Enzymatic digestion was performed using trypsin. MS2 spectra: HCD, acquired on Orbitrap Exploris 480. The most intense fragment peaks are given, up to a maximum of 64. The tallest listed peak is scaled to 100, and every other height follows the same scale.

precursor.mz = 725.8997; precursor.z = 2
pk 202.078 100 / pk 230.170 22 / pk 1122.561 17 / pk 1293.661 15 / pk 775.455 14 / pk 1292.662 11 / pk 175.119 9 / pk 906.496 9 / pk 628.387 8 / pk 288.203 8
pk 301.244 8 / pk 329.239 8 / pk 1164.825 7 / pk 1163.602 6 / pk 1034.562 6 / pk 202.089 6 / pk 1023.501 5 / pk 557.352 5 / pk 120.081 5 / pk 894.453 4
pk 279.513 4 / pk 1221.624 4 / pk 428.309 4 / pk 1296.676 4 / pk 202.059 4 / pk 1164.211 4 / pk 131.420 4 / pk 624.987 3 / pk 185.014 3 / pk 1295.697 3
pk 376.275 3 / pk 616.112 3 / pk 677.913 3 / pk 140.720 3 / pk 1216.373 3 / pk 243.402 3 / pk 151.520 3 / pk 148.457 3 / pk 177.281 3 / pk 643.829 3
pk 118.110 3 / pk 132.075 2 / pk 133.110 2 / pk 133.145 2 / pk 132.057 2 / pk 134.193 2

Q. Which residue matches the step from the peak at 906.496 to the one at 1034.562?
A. Observed 128.066, residue mass 128.059, matched to glutamine (Q).

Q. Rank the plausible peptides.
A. (tmt)-VVEAFMQEIR, probability 99%

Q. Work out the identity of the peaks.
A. y1 = 175.119 | y2 = 288.203 | y7 = 894.453 | y8 = 1023.501 | y9 = 1122.561 | b1 = 329.239 | b2 = 428.309 | b3 = 557.352 | b4 = 628.387 | b5 = 775.455 | b6 = 906.496 | b7 = 1034.562 | b8 = 1163.602 | a1 = 301.244 | Imm-F = 120.081 | intact tag = 230.170

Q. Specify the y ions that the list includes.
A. y1, y2, y7, y8 and y9.

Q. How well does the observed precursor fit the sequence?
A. Against the calculated m/z of 725.8999, the error is -0.3 ppm.